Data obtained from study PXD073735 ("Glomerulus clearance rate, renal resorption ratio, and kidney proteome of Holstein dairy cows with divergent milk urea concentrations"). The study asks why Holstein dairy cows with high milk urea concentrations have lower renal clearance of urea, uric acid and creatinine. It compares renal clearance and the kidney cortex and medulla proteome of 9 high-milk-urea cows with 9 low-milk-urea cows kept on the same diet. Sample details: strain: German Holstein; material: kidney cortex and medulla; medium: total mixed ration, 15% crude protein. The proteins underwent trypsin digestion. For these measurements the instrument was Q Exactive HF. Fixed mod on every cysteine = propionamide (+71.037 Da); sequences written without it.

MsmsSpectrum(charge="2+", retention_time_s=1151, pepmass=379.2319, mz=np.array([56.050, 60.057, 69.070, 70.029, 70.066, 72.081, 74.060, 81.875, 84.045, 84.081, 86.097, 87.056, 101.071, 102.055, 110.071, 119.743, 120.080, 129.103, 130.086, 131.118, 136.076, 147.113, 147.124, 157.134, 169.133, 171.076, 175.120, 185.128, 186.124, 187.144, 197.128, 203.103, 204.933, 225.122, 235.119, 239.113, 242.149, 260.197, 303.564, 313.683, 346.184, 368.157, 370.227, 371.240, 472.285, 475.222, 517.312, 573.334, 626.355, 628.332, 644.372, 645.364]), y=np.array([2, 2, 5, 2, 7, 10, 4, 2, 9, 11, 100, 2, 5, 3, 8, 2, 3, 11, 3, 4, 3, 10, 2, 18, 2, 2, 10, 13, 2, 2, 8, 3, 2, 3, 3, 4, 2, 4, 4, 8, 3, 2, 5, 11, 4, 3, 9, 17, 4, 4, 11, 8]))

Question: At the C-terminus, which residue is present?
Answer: The residue is arginine (R).

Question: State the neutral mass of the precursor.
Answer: (m/z − 1.00728) × 2 = 756.449 Da.

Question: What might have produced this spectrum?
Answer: IATTPVR
P(correct): 95%
Close rivals: none found

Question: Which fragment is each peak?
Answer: imm L/I = 86.10 | a2 = 157.13 | y5 = 573.33 | b2 = 185.13 | y6 = 644.37 | y3 = 371.24 | imm V = 72.08 | y1 = 175.12 | internal-PV = 197.13 | y6-H2O 2+ = 313.68 | imm P = 70.07 | prec-H2O 2+ = 370.23 | imm T = 74.06 | y6-H2O = 626.36 | y4 = 472.29 | internal-TT = 203.10 | internal-PV-CO = 169.13